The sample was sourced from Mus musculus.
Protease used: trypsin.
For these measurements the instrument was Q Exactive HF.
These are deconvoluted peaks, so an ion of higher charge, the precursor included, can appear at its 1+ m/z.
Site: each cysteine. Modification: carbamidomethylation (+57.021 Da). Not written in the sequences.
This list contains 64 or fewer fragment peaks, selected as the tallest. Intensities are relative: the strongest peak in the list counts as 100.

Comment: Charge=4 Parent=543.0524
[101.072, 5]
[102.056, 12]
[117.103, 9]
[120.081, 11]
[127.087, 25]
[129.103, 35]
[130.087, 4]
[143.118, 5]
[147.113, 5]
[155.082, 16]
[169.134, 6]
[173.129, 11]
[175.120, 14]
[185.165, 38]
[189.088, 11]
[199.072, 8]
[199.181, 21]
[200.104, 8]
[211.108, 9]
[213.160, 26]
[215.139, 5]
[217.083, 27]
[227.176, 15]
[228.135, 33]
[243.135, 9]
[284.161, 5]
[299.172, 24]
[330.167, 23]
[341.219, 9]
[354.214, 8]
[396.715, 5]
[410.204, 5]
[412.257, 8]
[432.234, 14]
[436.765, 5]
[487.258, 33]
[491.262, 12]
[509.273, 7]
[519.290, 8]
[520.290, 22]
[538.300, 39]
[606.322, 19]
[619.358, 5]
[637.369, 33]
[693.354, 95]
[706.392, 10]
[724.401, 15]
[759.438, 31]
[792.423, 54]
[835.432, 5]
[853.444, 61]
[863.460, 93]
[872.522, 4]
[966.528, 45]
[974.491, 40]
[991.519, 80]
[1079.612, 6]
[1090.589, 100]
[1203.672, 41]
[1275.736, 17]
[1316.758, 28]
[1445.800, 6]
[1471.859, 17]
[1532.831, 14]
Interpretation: KPAGPSVSELIVQAVSSSKER
Probability correct: 99%
Mods: none | Formula: C93H161N27O32 | Calculated monoisotopic mass: 2168.1801 Da | Error: +0.2 ppm | Bonds covered: 14 of 20 | Protein's organism: Mus musculus | Measured neutral mass: 2168.180 Da | Order taken from the database: K1-G4, P5-S6, S18-E20
Fragment assignments: y10+ = 1090.59 | y6+ = 693.35 | y8+ = 863.46 | y9+ = 991.52 | b9+ = 853.44 | y7+ = 792.42 | b10+ = 966.53 | y11+ = 1203.67 | y9-NH3+ = 974.49 | b6+ = 538.30 | internal IV-CO = 185.17 | b7+ = 637.37 | y9-H2O++ = 487.26 | internal VQ = 228.14 | y12+ = 1316.76 | internal SE = 217.08 | internal IV = 213.16 | internal GP-CO = 127.09 | internal VQA = 299.17 | internal SEL = 330.17 | b6-H2O+ = 520.29 | internal LI-CO = 199.18 | y5+ = 606.32 | internal GP = 155.08 | b8+ = 724.40 | internal LI = 227.18 | y1+ = 175.12 | y14+ = 1532.83 | y8++ = 432.23 | imm. E = 102.06 | internal SE-CO = 189.09 | b8-H2O+ = 706.39 | internal IVQ = 341.22 | internal EL = 243.14 | y4+ = 519.29 | internal IVQA = 412.26 | internal SE-H2O = 199.07 | internal QA = 200.10 | b4+ = 354.21 | internal PAGPSV = 509.27 | b11+ = 1079.61 | y13+ = 1445.80 | b9-H2O+ = 835.43 | internal PAGPS = 410.20 | y7++ = 396.72 | internal EL-CO = 215.14 | internal PSV = 284.16 | b7-H2O+ = 619.36 | imm. Q = 101.07